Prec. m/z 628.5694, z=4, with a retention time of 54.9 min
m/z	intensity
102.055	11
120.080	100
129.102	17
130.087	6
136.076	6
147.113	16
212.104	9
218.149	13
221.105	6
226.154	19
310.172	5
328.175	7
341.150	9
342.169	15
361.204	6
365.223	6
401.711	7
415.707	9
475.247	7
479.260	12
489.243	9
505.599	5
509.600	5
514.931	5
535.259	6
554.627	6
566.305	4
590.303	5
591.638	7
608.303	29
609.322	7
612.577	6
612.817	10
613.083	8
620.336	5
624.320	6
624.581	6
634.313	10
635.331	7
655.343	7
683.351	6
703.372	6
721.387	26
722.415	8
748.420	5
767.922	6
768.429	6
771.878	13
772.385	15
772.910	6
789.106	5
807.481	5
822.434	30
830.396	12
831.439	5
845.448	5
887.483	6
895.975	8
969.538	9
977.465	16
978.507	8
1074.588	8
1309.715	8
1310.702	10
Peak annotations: 102.055 -> imm E | 120.080 -> imm F | 129.102 -> y1-18 | 130.087 -> y1-17 | 147.113 -> y1 | 212.104 -> int(PN) | 218.149 -> y2 | 221.105 -> b3^2 | 226.154 -> int(PK) | 342.169 -> b5^2 | 415.707 -> b6^2 | 479.260 -> y4 | 608.303 -> y5 | 703.372 -> y6-18 | 721.387 -> y6 | 771.878 -> b12^2 | 772.385 -> b12^2 isotope | 822.434 -> y7 | 830.396 -> b6 | 977.465 -> b7
Proposed peptides:
1. M(+15.99)HRLEFFPKPNEFTLENFAK | 0.99
Mods: oxidation on M1; Theoretical neutral mass: 2510.2417 Da; Intensity explained: 57%; Protein: Aromatase (CYP19A1, P11511); Protein positions: 401-420; Organism: Homo sapiens; Measured neutral mass: 2510.248 Da; Order taken from the database: M1-R3, L4-E5, P8-E12, N17-F18

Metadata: The analysed material came from Homo sapiens. The peptides result from digestion with trypsin. The fragments were produced by HCD.